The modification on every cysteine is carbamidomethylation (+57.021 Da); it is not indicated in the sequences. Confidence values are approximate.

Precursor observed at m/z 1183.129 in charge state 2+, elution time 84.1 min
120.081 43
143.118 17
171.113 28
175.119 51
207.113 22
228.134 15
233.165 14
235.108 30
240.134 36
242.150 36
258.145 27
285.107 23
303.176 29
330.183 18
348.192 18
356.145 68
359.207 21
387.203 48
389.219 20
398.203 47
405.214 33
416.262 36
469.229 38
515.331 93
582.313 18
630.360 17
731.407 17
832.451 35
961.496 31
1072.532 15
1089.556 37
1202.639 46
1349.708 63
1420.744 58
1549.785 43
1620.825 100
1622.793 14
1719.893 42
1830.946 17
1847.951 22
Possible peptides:
1. GISFIQVAEAFLQETTDVIQR, very high
Mods: none; Share of listed intensity explained: 81%; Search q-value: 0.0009; Protein match: Flagellin (TDE_1004, Q73NZ6); Residues: 69-89; Protein's organism: Treponema denticola; Measured neutral mass: 2364.243 Da; Cleavage: one end was not made by the enzyme
Explained peaks:
immonium F	120.081
a(2)	143.118
b(2)	171.113
y(1)	175.119
int(SF-CO)	207.113
int(QV)	228.134
int(SF)	235.108
b(3)-H2O	240.134
int(IQ)	242.150
b(3)	258.145
y(2)	303.176
int(ISF-H2O)	330.183
int(ISF)	348.192
b(4)-H2O	387.203
int(FIQ)	389.219
b(4)	405.214
y(3)	416.262
y(4)	515.331
y(5)	630.360
y(6)	731.407
y(7)	832.451
y(8)	961.496
y(9)-NH3	1072.532
y(9)	1089.556
y(10)	1202.639
y(11)	1349.708
y(12)	1420.744
y(13)	1549.785
y(14)	1620.825
y(15)	1719.893
y(16)	1847.951

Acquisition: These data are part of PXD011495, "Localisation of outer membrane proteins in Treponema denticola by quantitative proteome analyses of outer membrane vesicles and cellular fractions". Sample source (organism): Treponema denticola ATCC 35405. Experimental condition: strain: ATCC 35405. The digestion used trypsin. Spectra were recorded on Q Exactive using HCD fragmentation.